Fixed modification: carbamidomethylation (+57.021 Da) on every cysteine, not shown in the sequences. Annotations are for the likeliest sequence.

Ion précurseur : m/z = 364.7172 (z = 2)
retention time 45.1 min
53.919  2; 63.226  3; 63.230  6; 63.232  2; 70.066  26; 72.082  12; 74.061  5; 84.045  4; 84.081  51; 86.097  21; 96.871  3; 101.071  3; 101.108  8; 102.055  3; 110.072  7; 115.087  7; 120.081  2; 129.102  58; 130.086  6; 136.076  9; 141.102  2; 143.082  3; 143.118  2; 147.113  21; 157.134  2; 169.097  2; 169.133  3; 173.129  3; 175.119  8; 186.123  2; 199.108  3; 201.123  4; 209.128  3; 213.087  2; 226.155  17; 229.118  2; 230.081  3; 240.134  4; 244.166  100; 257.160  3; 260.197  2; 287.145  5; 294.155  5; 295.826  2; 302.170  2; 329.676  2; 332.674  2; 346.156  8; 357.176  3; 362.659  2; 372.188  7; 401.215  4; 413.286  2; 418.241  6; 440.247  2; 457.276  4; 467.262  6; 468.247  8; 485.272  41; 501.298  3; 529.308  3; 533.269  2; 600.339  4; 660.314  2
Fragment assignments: [(70.066, "P immonium"), (84.081, "K-NH3 immonium"), (86.097, "L/I immonium"), (101.108, "a1"), (129.102, "y1-H2O"), (130.086, "y1-NH3"), (147.113, "y1"), (169.097, "b2-NH3"), (186.123, "b2"), (201.123, "internal LD-CO"), (213.087, "internal DP"), (226.155, "y2-H2O"), (229.118, "internal LD"), (240.134, "b3-NH3"), (244.166, "y2"), (257.160, "b3"), (357.176, "internal GALD"), (457.276, "a5"), (467.262, "b5-H2O"), (468.247, "b5-NH3"), (485.272, "b5"), (600.339, "y6")]
Suggested sequence: KGALDPK
P(correct): 98%
Formula: C32H57N9O10; Monoisotopic mass: 727.4228 Da; Precursor mass error: -4.1 ppm; Share of listed intensity explained: 71%; Neutral mass: 727.420 Da

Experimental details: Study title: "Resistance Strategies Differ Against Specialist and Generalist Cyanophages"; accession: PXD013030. The sample: organism: Synechococcus; treatment: cyanophage infection. Proteolysis: trypsin. Fragmentation: HCD; instrument: Q Exactive.